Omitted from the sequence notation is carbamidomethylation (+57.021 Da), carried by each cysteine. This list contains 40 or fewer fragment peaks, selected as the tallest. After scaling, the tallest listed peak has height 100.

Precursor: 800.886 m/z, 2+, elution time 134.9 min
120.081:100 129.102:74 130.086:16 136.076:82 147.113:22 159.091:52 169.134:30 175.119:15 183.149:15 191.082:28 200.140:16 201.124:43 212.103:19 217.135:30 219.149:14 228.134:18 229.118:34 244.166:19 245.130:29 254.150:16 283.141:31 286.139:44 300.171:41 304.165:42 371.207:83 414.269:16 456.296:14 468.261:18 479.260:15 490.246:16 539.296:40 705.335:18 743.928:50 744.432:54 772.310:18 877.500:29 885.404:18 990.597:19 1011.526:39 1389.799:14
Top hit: DLGVSMIIWANHNM (possible)
Neutral mass: 1599.757 Da
Fragment assignments: 159.091 (immonium W) | 201.124 (a2) | 229.118 (b2) | 286.139 (b3) | 772.310 (y6) | 885.404 (y7)

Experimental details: Sample source (organism): Nematostella vectensis. Peptides were produced with trypsin as the protease. Precursors were fragmented using HCD; instrument: Q Exactive.